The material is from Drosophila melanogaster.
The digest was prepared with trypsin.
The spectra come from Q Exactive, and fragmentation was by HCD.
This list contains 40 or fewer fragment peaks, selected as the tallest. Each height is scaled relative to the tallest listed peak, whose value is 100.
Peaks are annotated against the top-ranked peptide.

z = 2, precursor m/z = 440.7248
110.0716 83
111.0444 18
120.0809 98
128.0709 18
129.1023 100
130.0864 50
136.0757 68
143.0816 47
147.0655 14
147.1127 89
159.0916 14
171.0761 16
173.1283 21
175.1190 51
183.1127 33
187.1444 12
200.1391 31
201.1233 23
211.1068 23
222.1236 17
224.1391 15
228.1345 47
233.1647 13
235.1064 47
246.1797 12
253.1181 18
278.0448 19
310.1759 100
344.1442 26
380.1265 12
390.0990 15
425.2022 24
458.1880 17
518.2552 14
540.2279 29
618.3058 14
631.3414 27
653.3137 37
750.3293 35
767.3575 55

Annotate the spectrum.
y2+ at 310.1759 | y1-H2O+ at 129.1023 | y1+ at 147.1127 | imm(Y) at 136.0757 | y6+ at 767.3575 | y1-NH3+ at 130.0864 | b2+ at 228.1345 | y5+ at 653.3137 | y6-NH3+ at 750.3293 | a2+ at 200.1391 | y4+ at 540.2279 | internal-LDD at 344.1442 | y3+ at 425.2022 | b2-NH3+ at 211.1068 | internal-NLDD at 458.1880

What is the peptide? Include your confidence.
INLDDYK
Match confidence: 0.99
Alternative assignments: -

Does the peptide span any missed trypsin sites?
Zero.

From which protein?
Probable ATP-dependent RNA helicase kurz (kz, O46072), residues 564 to 570.